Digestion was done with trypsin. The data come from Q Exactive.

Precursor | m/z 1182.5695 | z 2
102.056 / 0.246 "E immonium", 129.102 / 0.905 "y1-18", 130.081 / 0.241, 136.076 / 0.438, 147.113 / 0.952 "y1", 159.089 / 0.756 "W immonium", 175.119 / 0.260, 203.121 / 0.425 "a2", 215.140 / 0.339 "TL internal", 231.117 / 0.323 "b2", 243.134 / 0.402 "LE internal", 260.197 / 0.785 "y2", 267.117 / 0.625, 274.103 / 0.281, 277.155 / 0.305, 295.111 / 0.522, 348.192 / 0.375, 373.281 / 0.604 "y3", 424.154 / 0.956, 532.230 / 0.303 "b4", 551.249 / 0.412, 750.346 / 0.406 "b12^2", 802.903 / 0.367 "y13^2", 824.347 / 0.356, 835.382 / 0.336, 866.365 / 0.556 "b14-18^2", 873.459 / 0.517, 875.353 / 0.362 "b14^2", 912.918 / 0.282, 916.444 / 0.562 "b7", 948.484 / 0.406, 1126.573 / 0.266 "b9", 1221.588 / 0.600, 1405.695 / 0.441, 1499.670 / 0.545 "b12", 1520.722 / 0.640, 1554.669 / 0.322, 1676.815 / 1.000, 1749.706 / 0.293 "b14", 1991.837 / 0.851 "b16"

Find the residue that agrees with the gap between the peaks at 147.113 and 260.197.
It works out to 113.084, which fits leucine or isoleucine (L/I) (residue mass 113.084).

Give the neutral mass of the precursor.
A neutral mass of 2363.124 Da follows from (m/z − 1.00728) × 2.

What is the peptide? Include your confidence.
MVWDLDRPLEEDC[Methylthio]TLELLK [99%]

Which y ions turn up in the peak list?
y1, y2, y3 and y13.

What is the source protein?
threonine--tRNA ligase (TARS, A0A8V0YQC4), residues 113 to 131; number of other genes with the same peptide: 1.

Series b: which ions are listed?
b2, b4, b7, b9, b12, b14 and b16.